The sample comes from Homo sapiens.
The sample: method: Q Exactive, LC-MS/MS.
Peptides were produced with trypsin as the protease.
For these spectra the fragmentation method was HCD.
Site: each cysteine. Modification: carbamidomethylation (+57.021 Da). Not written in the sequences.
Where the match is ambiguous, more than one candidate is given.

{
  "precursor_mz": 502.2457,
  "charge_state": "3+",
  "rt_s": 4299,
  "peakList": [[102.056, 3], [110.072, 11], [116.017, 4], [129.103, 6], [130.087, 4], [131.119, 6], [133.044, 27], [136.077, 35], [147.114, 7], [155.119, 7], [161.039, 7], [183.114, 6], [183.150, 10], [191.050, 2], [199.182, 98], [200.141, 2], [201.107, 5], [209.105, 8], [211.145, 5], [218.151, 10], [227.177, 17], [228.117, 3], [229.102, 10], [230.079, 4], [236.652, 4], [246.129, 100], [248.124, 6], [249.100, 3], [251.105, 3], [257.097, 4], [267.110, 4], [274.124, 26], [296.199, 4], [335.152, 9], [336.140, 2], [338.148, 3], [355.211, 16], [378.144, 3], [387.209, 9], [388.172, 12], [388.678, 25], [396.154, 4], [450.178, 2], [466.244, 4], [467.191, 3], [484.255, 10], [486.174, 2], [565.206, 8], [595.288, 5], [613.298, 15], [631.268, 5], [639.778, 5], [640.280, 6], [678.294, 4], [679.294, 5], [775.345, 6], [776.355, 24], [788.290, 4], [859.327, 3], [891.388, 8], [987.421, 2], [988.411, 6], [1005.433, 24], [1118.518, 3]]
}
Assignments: 147.114 is y(1) +K, 218.151 is y(2) +A, 355.211 is y(3) +H, 484.255 is y(4) +Q(deam), 613.298 is y(5) +E, 776.355 is y(6) +Y, 891.388 is y(7) +D, 1005.433 is y(8) +N, 1118.518 is y(9) +I, 639.778 is y(10)++ +C, 227.177 is b(2) +LI, 387.209 is b(3) +C, 129.103 is y(1)-H2O, 130.087 is y(1)-NH3, 200.141 is y(2)-H2O, 466.244 is y(4)-H2O, 595.288 is y(5)-H2O, 987.421 is y(8)-H2O, 988.411 is y(8)-NH3, 631.268 is y(10)-NH3++, 199.182 is a(2), 209.105 is int HA, 230.079 is int ND, 246.129 is int IC-CO, 267.110 is int Q(deam)H, 274.124 is int IC, 338.148 is int Q(deam)HA, 378.144 is int EQ(deam)H-H2O, 396.154 is int EQ(deam)H, 467.191 is int EQ(deam)HA, 102.056 is imm(E), 110.072 is imm(H), 133.044 is imm(C(cam)), 136.077 is imm(Y), 640.280 is y(10)++ 13C
Top candidate: LICINDYEQ(deam)HAK
Estimated probability: 0.99
PTMs: deamidation on Q9; Precursor mass error: +8.3 ppm; Intensity explained: 75%; Taxon: Homo sapiens